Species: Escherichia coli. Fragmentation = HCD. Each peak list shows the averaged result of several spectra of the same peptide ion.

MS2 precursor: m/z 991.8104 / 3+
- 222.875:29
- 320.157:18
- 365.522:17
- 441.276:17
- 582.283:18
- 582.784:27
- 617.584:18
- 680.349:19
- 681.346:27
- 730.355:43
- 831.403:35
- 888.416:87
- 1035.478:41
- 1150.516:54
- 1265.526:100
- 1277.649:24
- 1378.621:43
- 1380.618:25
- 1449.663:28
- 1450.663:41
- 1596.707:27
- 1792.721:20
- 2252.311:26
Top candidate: AIFDSLHQHNITFALDDFGTGYATYR
Est. probability: 90%
Formula: C136H193N35O41
Calculated mass: 2972.4093 Da
Cleavages seen: 10 of 25
Source protein: Cyclic di-GMP phosphodiesterase PdeL (pdeL, P21514)
Species: Escherichia coli
Annotated peaks:
| m/z | ion |
|---|---|
| 1265.53 | y11+ |
| 888.42 | y8+ |
| 1150.52 | y10+ |
| 730.36 | y6+ |
| 1378.62 | y12+ |
| 1450.66 | y13+ isotope |
| 1035.48 | y9+ |
| 831.40 | y7+ |
| 1449.66 | y13+ |
| 1596.71 | y14+ |
| 680.35 | b12-H2O++ |
| 582.28 | b10++ |
| 320.16 | internal TFA |